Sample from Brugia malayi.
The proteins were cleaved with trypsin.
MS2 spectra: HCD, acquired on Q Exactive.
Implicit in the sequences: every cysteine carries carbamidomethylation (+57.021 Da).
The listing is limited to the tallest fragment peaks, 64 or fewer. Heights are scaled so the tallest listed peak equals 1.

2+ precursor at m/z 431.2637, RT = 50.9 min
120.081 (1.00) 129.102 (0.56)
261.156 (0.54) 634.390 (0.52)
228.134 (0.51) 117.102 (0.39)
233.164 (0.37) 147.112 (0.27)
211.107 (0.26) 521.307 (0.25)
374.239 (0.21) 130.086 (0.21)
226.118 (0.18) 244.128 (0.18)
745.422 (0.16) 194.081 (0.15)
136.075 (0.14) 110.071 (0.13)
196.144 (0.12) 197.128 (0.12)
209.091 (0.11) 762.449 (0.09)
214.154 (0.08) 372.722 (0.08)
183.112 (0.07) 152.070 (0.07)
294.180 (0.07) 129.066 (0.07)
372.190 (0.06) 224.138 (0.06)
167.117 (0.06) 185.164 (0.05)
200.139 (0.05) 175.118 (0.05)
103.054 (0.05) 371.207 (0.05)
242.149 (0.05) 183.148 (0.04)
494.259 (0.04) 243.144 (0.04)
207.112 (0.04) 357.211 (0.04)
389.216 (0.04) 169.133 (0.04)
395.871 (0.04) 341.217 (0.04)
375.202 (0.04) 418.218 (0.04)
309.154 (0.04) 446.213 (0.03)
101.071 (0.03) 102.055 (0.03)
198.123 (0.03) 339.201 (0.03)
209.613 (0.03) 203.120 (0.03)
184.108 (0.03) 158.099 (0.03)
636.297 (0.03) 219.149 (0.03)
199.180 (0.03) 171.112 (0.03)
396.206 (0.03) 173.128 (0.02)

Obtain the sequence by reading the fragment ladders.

Precursor m/z = 431.2637, charge = 2+, neutral mass = 860.513 Da.

y series | from C-terminus | start H2O + H+ (19.018):
y1 147.112: +128.094 = K
y2 261.156: +114.044 = N
y3 374.239: +113.083 = L/I
y4 521.307: +147.068 = F
y5 634.390: +113.083 = L/I
y6 762.449: +128.059 = Q
Step from the final y ion to the whole peptide (MH+): 99.07 = V

Series: b; read from: N-terminus; start: a proton (1.007):
b2 228.134: +227.127 = a gap, perhaps A + R, or L/I + N, or Q + V
b3 341.217: +113.083 = L/I

The assignment is VQIFLNK, and calculation gives its mass as 860.512 Da. The steps do not tell L from I, so the letters chosen there are not shown by the ladders.

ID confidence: high, 99%
Assignments:
ion	m/z
immonium Q	101.071
immonium F	120.081
y1-H2O	129.102
y1-NH3	130.086
y1	147.112
a2	200.139
b2-NH3	211.107
int QI-CO	214.154
b2	228.134
int QI	242.149
y2-H2O	243.144
y2-NH3	244.128
y2	261.156
b3	341.217
y3-NH3	357.211
y3	374.239
int FLN	375.202
int QIF	389.216
y4	521.307
y5	634.390
y6-NH3	745.422
y6	762.449